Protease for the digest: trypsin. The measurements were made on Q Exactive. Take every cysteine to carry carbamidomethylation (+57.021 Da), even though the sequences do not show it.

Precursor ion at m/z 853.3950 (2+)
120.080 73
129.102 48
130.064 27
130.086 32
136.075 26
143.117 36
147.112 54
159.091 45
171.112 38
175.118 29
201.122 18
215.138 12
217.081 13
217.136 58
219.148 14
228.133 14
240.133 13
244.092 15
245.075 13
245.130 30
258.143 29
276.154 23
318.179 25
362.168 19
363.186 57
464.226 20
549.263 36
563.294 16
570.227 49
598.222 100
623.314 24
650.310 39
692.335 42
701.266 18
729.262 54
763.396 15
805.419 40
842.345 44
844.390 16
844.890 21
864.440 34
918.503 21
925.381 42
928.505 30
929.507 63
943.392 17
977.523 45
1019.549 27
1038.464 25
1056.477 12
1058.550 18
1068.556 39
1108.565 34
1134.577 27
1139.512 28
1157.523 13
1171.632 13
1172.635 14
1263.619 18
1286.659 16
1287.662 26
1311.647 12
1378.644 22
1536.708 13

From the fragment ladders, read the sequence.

The neutral mass calculated from the precursor m/z 853.3950 and charge 2+ is 1704.775 Da.

y series from the C-terminal end, starting value H2O + H+ (19.018):
y1 147.112: +128.094 = K
y2 276.154: +129.042 = E
y3 363.186: +87.032 = S
y4 549.263: +186.077 = W
y5 650.310: +101.047 = T
y6 763.396: +113.086 = L/I
y7 864.440: +101.044 = T
y8 977.523: +113.083 = L/I
y9 1108.565: +131.042 = M
From: last y ion; to: whole peptide (MH+); difference: 597.22 = residues left unassigned

b-ion ladder, read starting at the N-terminus, from a single proton (1.007):
b? 598.222: +597.215 = residues left unassigned
b? 729.262: +131.040 = M
b? 842.345: +113.083 = L/I
b? 943.392: +101.047 = T
b? 1056.477: +113.085 = L/I
b? 1157.523: +101.046 = T

These singly charged ions give only part of the sequence: {597.215}MLTLTWSEK. Each L may be isoleucine.

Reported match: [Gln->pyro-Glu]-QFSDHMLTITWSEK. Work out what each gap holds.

[Gln->pyro-Glu]-QFSDH accounts for the 597.215 gap (calc. 597.218).
Calculated mass 1704.782 Da; observed 1704.775 Da.

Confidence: firm
Assignments:
| m/z | ion |
|---|---|
| 147.112 | y1 |
| 276.154 | y2 |
| 363.186 | y3 |
| 549.263 | y4 |
| 650.310 | y5 |
| 763.396 | y6 |
| 864.440 | y7 |
| 977.523 | y8 |
| 1108.565 | y9 |
| 623.314 | y10 2+ |
| 598.222 | b5 |
| 729.262 | b6 |
| 842.345 | b7 |
| 943.392 | b8 |
| 1056.477 | b9 |
| 1157.523 | b10 |
| 129.102 | y1-H2O |
| 130.086 | y1-NH3 |
| 258.143 | y2-H2O |
| 925.381 | b8-H2O |
| 1038.464 | b9-H2O |
| 1139.512 | b10-H2O |
| 570.227 | a5 |
| 701.266 | a6 |
| 844.390 | precursor-H2O 2+ |
| 215.138 | internal LT |
| 217.081 | internal SE |
| 217.136 | internal ML-CO |
| 245.130 | internal ML |
| 120.080 | F immonium |
| 159.091 | W immonium |
| 844.890 | precursor-H2O 2+ isotope |
Probably mixed in: GLGTDEDTLIEVMASR [z=2] - b2 171.112, y1 175.118, b3 228.133, y4 464.226, y5 563.294, y6 692.335, y7 805.419, y8 918.503, y9 1019.549, y10 1134.577, y11 1263.619, y12 1378.644, y14 1536.708